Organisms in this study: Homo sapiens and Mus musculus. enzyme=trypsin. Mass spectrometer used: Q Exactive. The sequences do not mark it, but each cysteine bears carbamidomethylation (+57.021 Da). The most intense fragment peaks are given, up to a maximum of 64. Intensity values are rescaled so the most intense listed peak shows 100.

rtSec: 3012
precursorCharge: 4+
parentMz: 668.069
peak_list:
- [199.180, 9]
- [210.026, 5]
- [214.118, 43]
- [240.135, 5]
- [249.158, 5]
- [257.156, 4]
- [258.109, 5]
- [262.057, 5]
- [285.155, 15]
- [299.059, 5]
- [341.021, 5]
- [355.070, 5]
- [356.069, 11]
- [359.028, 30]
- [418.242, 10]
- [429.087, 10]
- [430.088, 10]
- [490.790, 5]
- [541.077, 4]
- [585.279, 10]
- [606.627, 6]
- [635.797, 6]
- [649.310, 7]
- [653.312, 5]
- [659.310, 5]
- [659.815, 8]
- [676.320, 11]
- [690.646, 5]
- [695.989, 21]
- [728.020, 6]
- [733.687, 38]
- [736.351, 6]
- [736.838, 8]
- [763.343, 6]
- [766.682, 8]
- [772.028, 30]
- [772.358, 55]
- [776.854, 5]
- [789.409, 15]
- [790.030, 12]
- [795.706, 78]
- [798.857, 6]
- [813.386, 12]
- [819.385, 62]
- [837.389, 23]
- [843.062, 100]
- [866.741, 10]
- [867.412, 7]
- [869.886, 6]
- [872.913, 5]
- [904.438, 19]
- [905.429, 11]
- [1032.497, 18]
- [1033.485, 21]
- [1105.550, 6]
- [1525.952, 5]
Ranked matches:
  AAAAADLANRSGESNTHQDIEEKDR - very high
Mods: none
Elemental formula: C106H173N37O44
Explained intensity: 65%
Backbone bonds with an ion: 15 of 24
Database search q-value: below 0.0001
Neutral mass: 2668.247 Da
Order not fixed by the main ion series: A8-E13, S14-N15, K23-R25
What each peak is: b3 = 214.118 | int. AAD = 258.109 | b4 = 285.155 | y3 = 418.242 | y9 2+ = 585.279 | y10 2+ = 635.797 | y5 = 676.320 | y18 3+ = 695.989 | y19 3+ = 733.687 | y12 2+ = 736.351 | y20 3+ = 772.028 | y20 3+ isotope = 772.358 | y6 = 789.409 | y21 3+ = 795.706 | b17 2+ = 819.385 | y23 3+ = 843.062 | y24 3+ = 866.741 | y7 = 904.438 | y8 = 1032.497